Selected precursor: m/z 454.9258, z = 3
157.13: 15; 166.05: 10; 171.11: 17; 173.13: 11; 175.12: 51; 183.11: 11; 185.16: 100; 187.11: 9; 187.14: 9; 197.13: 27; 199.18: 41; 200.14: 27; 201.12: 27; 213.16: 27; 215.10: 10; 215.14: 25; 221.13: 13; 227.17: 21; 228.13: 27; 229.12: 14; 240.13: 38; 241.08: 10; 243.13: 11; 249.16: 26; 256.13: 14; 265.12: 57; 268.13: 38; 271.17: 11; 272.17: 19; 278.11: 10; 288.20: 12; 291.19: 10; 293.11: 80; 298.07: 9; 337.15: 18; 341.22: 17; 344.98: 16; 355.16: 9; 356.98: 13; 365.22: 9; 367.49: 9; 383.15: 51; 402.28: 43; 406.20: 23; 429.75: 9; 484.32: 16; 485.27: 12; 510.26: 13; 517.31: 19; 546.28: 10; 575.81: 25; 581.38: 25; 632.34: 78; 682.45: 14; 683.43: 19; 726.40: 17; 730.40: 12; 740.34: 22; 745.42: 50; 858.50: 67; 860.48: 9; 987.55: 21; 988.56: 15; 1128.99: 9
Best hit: VIYELIDDVRK
How sure: 99%
Next best: -
Calculated mass: 1361.7555 Da
Error: +0.1 ppm
Share of listed intensity explained: 31%
Neutral mass: 1361.756 Da
Residues whose order the peaks leave open: V1-I2, V9-K11
Assigned peaks: 185.16 (a2); 213.16 (b2); 402.28 (y3); 406.20 (IYE internal); 429.75 (y7 2+); 485.27 (y8-H2O 2+); 517.31 (y4); 575.81 (y9 2+); 632.34 (y5); 745.42 (y6); 858.50 (y7); 987.55 (y8)

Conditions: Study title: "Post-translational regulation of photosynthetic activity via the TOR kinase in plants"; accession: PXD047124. The sample was obtained from Nicotiana benthamiana. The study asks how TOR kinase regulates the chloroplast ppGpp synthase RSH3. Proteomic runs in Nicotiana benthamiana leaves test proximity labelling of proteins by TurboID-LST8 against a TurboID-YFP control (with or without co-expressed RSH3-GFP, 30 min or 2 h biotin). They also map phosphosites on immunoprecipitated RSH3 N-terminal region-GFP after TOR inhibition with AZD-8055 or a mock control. Sample details: material: leaf; treatment: biotin labelling; time: 30 min; extract: streptavidin enrichment of biotinylated proteins. Protease used: trypsin. Instrument: Q Exactive; fragmentation: HCD.